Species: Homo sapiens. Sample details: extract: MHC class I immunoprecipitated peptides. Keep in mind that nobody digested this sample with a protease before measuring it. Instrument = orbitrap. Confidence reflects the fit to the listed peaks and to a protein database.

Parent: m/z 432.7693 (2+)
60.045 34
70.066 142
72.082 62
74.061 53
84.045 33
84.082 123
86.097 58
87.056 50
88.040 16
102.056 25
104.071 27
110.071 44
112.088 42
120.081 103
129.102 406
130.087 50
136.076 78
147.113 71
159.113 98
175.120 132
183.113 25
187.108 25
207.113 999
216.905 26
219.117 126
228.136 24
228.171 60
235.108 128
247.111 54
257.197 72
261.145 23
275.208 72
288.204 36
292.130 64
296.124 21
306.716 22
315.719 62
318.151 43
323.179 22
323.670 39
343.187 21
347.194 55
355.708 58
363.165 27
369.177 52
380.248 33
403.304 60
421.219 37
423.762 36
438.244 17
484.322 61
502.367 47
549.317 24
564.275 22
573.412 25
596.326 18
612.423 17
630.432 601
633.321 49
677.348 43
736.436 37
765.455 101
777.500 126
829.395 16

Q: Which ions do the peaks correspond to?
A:
147.113 → y1 +K
275.208 → y2 +K
403.304 → y3 +K
502.367 → y4 +V
573.412 → y5 +A
630.432 → y6 +G
315.719 → y6²⁺
777.500 → y7 +F
235.108 → b2 +SF
292.130 → b3 +G
363.165 → b4 +A
129.102 → y1-H2O
130.087 → y1-NH3
257.197 → y2-H2O
60.045 → a1
207.113 → a2
423.762 → precursor-H2O²⁺
228.136 → internal-GAV
228.171 → internal-VK
72.082 → V immonium
84.082 → K-NH3 immonium
120.081 → F immonium

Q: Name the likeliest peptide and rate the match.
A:
  SFGAVKKK, very strong

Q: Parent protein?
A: NAD kinase (NADK, O95544), residues 153 to 160.

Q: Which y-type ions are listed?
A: y1, y2, y3, y4, y5, y6 and y7.